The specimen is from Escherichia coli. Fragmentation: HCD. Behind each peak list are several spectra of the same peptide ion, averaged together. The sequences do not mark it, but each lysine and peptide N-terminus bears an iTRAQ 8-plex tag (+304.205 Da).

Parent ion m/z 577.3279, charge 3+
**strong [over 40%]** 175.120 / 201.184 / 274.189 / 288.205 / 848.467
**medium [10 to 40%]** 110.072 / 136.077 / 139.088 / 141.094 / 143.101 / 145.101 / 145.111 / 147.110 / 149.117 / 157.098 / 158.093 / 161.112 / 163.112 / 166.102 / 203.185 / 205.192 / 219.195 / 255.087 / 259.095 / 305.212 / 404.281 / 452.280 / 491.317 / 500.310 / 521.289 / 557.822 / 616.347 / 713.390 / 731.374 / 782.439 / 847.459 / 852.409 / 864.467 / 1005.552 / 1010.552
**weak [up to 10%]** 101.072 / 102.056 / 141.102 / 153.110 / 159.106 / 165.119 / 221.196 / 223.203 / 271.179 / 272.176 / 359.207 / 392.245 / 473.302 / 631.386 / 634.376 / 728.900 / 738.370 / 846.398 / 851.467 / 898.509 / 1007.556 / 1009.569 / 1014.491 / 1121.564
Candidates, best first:
1) FKDDVNEVR 99%
Chemical formula: C62[13C]14H124N20[15N]2O23
Monoisotopic mass: 1728.9620 Da
Intensity explained: 27%
Protein: Translation initiation factor IF-2 (infB, P0A705)
Location: 848-856
Labelled peaks: 102.056 immonium E; 158.093 y1-NH3; 175.120 y1; 274.189 y2; 305.212 whole tag; 452.280 b1; 500.310 b3++; 557.822 b4++; 616.347 y5; 728.900 b7++; 731.374 y6; 846.398 y7